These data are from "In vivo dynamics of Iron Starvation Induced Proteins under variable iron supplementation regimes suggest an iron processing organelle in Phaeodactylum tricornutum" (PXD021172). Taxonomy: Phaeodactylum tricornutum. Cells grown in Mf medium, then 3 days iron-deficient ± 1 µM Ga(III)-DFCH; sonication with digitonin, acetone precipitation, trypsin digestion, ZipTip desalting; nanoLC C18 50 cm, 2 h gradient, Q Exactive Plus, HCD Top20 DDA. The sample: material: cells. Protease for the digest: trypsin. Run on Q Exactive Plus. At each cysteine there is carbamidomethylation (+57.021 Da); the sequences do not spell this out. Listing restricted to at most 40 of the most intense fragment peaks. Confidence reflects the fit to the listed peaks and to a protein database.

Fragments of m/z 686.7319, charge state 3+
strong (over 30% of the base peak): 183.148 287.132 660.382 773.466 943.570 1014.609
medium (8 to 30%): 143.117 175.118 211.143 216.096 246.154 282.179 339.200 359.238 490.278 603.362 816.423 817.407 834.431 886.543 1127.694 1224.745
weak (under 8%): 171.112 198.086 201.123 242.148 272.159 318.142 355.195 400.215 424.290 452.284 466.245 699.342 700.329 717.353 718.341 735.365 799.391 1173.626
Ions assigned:
- y1 +R, 175.118
- y2 +A, 246.154
- y3 +L, 359.238
- y4 +M, 490.278
- y5 +L, 603.362
- y6 +G, 660.382
- y7 +I, 773.466
- y8 +I, 886.543
- y9 +G, 943.570
- y10 +A, 1014.609
- y11 +L, 1127.694
- y12 +P, 1224.745
- b2 +TN, 216.096
- b3 +A, 287.132
- b4 +L, 400.215
- b7 +STF, 735.365
- b8 +V, 834.431
- b2-H2O, 198.086
- b7-H2O, 717.353
- b7-NH3, 718.341
- b8-H2O, 816.423
- b8-NH3, 817.407
- int GI-CO, 143.117
- int GI, 171.112
- int PL-CO, 183.148
- int LS, 201.123
- int PL, 211.143
- int LAG, 242.148
- int ALS, 272.159
- int PLA, 282.179
- int PLAG, 339.200
- int PLAGI, 452.284
Hits: {"TNALSTFVPLAGIIGLMLAR": 0.99}
Mods: none; Molecular formula: C94H160N24O25S; Precursor error: +1.5 ppm; Protein match: Acyltransferase 3 domain-containing protein (PTTT1_LOCUS52966, A0A8J9TNS5); Protein positions: 136-155; Neutral mass: 2057.174 Da; Stretches of unproven order: T1-N2, S5-F7